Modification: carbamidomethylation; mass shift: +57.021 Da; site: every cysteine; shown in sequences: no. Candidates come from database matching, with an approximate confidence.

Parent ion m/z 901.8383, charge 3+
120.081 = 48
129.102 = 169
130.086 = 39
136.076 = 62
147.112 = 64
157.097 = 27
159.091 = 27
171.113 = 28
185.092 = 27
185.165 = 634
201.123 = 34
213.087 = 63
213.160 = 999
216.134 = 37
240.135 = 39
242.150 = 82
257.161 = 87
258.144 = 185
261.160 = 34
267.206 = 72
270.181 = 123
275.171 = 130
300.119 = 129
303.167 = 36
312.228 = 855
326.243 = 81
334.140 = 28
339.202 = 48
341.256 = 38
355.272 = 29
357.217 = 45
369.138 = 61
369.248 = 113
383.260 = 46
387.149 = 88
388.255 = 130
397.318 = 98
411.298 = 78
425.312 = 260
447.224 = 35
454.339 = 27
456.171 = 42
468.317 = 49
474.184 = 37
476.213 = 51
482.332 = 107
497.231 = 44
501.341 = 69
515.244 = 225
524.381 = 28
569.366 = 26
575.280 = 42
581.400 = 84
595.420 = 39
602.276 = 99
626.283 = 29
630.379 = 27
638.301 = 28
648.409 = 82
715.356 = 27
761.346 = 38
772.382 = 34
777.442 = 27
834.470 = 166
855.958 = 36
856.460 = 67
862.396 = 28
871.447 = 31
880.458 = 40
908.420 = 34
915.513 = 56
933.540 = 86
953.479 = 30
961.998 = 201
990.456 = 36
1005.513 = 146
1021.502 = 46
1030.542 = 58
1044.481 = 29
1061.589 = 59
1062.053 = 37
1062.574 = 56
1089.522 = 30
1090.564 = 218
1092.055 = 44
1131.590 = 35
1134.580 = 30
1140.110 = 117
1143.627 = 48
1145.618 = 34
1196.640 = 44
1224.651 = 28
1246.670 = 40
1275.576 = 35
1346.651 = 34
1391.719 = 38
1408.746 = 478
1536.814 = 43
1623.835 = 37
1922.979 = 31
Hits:
* VIVIVGLSPDSSKPSYQVGEFLLQK, probability 99%
Mods: none
Calculated mass: 2702.4895 Da
Error: +1.3 ppm
Matched intensity: 79%
Bond coverage: 19 of 24
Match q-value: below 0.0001
Neutral mass: 2702.493 Da
Residues whose order the peaks leave open: V1-I2, P9-D10, S11-K13, P14-S15
Annotated peaks:
| m/z | ion |
|---|---|
| 120.081 | imm F |
| 129.102 | y1-H2O |
| 130.086 | y1-NH3 |
| 136.076 | imm Y |
| 147.112 | y1 |
| 157.097 | internal VG |
| 171.113 | internal GL |
| 185.092 | internal SP |
| 185.165 | a2 |
| 201.123 | internal LS |
| 213.087 | internal PD |
| 213.160 | b2 |
| 216.134 | internal SK |
| 242.150 | internal LQ |
| 257.161 | y2-H2O |
| 258.144 | y2-NH3 |
| 261.160 | internal FL |
| 270.181 | internal IVG |
| 275.171 | y2 |
| 300.119 | internal SPD |
| 303.167 | internal SSK |
| 312.228 | b3 |
| 326.243 | internal IVI |
| 334.140 | internal GEF |
| 369.248 | internal VIVG |
| 387.149 | internal SPDS |
| 388.255 | y3 |
| 397.318 | a4 |
| 425.312 | b4 |
| 447.224 | internal GEFL |
| 476.213 | internal PSYQ |
| 501.341 | y4 |
| 515.244 | internal PDSSK |
| 524.381 | b5 |
| 575.280 | internal PSYQV |
| 581.400 | b6 |
| 648.409 | y5 |
| 777.442 | y6 |
| 834.470 | y7 |
| 855.958 | y15 2+ |
| 856.460 | y15 2+ M+1 |
| 933.540 | y8 |
| 953.479 | y17-NH3 2+ |
| 961.998 | y17 2+ |
| 1005.513 | y18 2+ |
| 1061.589 | y9 |
| 1062.053 | y19 2+ |
| 1090.564 | y20 2+ |
| 1131.590 | y21-NH3 2+ |
| 1140.110 | y21 2+ |
| 1196.640 | y22 2+ |
| 1224.651 | y10 |
| 1391.719 | y12-NH3 |
| 1408.746 | y12 |
| 1922.979 | y17 |

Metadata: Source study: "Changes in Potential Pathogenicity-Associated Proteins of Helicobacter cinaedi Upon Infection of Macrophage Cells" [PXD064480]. organism=Helicobacter cinaedi CCUG 18818 = ATCC BAA-847. The digestion used trypsin. The mass spectrometer was Q Exactive HF.